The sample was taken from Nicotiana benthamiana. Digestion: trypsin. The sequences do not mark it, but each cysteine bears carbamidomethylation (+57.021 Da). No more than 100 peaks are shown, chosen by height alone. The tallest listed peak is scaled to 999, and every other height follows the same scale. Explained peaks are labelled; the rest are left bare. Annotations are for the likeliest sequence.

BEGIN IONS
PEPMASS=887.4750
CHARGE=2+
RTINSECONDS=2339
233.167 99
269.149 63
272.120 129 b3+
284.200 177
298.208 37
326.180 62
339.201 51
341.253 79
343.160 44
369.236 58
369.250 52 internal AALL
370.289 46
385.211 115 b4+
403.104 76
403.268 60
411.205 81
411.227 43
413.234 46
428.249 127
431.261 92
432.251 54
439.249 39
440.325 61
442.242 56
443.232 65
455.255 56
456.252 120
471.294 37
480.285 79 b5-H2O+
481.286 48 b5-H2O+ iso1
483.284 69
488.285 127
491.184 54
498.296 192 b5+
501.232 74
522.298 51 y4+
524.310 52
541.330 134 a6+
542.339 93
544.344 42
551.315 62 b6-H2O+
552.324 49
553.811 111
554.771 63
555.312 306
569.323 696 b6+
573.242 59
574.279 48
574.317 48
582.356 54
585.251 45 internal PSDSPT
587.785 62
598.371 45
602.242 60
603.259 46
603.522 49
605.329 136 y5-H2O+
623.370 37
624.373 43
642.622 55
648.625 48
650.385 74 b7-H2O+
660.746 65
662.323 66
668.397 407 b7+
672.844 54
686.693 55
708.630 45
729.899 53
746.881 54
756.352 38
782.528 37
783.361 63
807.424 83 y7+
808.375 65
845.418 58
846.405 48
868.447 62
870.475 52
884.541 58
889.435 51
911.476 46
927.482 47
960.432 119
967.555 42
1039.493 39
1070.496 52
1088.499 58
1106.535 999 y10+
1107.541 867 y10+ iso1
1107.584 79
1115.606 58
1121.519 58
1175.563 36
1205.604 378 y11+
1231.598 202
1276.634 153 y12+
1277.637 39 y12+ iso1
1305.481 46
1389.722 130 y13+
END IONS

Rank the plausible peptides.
{"EAALLAVPSDSPTIFDK": 0.90}

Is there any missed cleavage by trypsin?
The peptide contains none.

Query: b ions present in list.
b3, b4, b5, b6 and b7.

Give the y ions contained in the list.
y4, y7, y10, y11, y12 and y13.

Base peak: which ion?
The ion at m/z 1106.535 is y10+, corresponding to the last 10 residues (PSDSPTIFDK), charge 1+.